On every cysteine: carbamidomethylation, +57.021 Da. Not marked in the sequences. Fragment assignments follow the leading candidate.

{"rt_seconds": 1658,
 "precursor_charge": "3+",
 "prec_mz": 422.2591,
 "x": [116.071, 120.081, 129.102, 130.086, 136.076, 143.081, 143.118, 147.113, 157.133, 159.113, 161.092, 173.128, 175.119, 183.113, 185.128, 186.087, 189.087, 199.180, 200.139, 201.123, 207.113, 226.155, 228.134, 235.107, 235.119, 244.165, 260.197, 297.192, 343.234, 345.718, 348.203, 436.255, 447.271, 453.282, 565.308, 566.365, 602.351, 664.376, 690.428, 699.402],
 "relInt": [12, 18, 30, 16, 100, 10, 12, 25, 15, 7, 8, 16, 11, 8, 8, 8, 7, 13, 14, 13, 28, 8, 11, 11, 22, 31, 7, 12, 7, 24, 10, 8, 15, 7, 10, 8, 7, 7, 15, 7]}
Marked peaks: 147.113 [y1+], 602.351 [y6+], 699.402 [y7+], 226.155 [b2+], 453.282 [b4+], 566.365 [b5+], 129.102 [y1-H2O+], 130.086 [y1-NH3+], 436.255 [b4-NH3+]
Rank 1: KPINIPAGVEVK (fairly high, 90%)
Calculated mass: 1263.7551 Da
Precursor error: +0.3 ppm
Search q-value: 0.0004
Stretches of unproven order: K1-P2, I3-N4, A7-V11

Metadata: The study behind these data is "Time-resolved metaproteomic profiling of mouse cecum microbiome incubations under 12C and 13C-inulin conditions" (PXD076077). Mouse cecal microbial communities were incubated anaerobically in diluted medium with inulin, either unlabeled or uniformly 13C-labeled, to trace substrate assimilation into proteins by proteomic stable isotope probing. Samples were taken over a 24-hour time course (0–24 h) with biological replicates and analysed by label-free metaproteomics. Proteins were proteolysed with trypsin. The mass spectrometer used was Orbitrap Fusion, with HCD as the fragmentation method.